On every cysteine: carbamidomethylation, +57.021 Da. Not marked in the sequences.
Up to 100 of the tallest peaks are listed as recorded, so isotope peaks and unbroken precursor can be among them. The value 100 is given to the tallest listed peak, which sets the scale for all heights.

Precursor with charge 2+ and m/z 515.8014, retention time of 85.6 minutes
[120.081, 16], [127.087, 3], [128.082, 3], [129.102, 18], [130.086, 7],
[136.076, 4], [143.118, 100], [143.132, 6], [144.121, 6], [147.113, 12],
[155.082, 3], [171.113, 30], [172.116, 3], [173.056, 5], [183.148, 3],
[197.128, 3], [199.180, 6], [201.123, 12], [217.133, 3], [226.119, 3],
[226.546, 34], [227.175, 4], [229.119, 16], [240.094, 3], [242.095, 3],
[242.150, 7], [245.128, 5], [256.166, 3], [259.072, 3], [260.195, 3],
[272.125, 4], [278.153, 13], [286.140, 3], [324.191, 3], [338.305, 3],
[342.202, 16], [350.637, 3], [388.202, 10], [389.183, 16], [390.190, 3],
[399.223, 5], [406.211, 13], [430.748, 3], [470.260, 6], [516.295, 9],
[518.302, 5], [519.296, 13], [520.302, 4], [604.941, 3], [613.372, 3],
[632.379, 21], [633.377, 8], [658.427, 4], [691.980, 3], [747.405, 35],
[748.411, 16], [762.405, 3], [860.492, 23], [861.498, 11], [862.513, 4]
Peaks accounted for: 147.113 -> y1 +K, 278.153 -> y2 +M, 406.211 -> y3 +Q, 519.296 -> y4 +I, 632.379 -> y5 +L, 747.405 -> y6 +D, 860.492 -> y7 +I, 430.748 -> y7^2+, 171.113 -> b2 +GI, 399.223 -> b4 +ID, 129.102 -> y1-H2O, 130.086 -> y1-NH3, 388.202 -> y3-H2O, 389.183 -> y3-NH3, 143.118 -> a2, 199.180 -> internal II-CO, 201.123 -> internal ID-CO, 227.175 -> internal II, 229.119 -> internal ID, 242.150 -> internal IQ, 342.202 -> internal IID, 470.260 -> internal DLIQ, 144.121 -> a2 iso1, 172.116 -> b2 iso1, 390.190 -> y3-NH3 iso1, 520.302 -> y4 iso1, 633.377 -> y5 iso1, 748.411 -> y6 iso1, 861.498 -> y7 iso1
Best hit: GIIDLIQMK, 0.99
Mods: none; Calculated mass: 1029.5893 Da; Precursor error: -1.0 ppm; Matched intensity: 74%; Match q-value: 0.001; Protein: Elongation factor G (fusA, H9UDA0); Species: Fervidobacterium pennivorans; Measured neutral mass: 1029.588 Da; Residues the ladder does not order: G1-I2

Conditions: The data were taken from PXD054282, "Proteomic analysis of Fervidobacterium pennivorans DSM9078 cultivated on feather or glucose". Taxonomy: Fervidobacterium pennivorans DSM 9078. The sample: strain: DSM 9078; genome: CP003260. Cleaved with trypsin. Acquisition instrument: Orbitrap Exploris 480.